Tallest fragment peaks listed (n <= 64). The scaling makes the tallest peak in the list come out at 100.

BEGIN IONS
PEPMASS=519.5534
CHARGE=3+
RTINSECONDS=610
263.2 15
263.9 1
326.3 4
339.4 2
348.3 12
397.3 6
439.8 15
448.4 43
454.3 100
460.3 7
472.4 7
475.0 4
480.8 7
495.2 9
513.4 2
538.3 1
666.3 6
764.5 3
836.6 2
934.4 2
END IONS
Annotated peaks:
263.2	y4^2+
397.3	y6^2+ +TS[+79.9663]
764.5	b4
348.3	y6-H3PO4^2+
666.3	b4-H3PO4
934.4	b6-H3PO4
339.4	a1
454.3	a2
Shortlist:
* [+229.1629]-HDS[+79.9663]DTS[+79.9663]PPRR | strong
Theoretical neutral mass: 1555.6384 Da; Error: -0.0 ppm; Share of listed intensity explained: 59%; Bond coverage: 2 of 9; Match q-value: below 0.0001; Observed mass: 1555.638 Da

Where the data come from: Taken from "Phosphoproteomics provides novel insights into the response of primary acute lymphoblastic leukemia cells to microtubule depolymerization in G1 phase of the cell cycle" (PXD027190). Source species: Homo sapiens. The proteins had been digested by trypsin. Acquisition was done on Orbitrap Fusion Lumos. Expect fragment mass errors of up to 0.5 m/z.